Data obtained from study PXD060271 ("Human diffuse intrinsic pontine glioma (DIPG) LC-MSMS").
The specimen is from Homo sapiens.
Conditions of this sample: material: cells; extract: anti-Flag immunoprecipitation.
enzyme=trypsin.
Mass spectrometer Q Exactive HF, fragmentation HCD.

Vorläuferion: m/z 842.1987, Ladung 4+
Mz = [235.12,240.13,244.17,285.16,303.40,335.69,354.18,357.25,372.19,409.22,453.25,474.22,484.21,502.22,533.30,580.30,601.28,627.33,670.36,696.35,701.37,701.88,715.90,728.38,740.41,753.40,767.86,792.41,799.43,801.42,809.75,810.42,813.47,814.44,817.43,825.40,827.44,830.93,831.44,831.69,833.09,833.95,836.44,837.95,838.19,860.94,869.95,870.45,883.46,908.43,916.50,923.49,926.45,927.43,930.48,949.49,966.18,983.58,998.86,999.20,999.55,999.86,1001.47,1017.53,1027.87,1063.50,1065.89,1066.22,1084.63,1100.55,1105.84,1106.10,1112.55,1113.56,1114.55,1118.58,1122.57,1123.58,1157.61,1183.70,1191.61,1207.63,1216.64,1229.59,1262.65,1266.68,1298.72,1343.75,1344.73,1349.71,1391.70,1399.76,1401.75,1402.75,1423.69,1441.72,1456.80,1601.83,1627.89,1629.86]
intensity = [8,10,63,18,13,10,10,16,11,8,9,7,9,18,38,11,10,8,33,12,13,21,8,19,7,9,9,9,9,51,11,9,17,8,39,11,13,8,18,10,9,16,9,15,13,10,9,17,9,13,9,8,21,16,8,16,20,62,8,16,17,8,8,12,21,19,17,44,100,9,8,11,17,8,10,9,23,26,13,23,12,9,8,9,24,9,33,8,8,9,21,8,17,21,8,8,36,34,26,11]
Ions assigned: 533.30 (y_5) | 670.36 (y_6 +H) | 335.69 (y_6^2+) | 817.43 (y_7 +F) | 409.22 (y_7^2+) | 916.50 (y_8 +V) | 1017.53 (y_9 +T) | 1118.58 (y_10 +T) | 1262.65 (y_12 +GS) | 1391.70 (y_13 +E) | 696.35 (y_13^2+) | 1601.83 (y_15 +PI) | 801.42 (y_15^2+) | 869.95 (y_16^2+ +H) | 580.30 (y_16^3+) | 1106.10 (y_20^2+) | 998.86 (y_27^3+) | 1027.87 (y_28^3+ +S) | 1065.89 (y_29^3+ +N) | 285.16 (b_2 +(+57.02)-LN) | 372.19 (b_3 +S) | 1627.89 (b_14) | 814.44 (b_14^2+) | 799.43 (y_7-H2O) | 999.55 (y_9-H2O) | 792.41 (y_15-H2O^2+) | 860.94 (y_16-H2O^2+) | 354.18 (b_3-H2O) | 453.25 (b_4-H2O) | 1216.64 (b_22-H2O^2+) | 1266.68 (b_23-NH3^2+) | 837.95 (precursor-NH3^4+) | 838.19 (precursor-NH3^4+ M+1) | 870.45 (y_16^2+ M+1) | 999.20 (y_27^3+ M+1) | 1066.22 (y_29^3+ M+1)
Candidates, best first:
- (+57.02)-LNSVQSSERPLFLVHPIEGSTTVFHSLASR | 35%
- anything else | 65%
Measured neutral mass: 3364.766 Da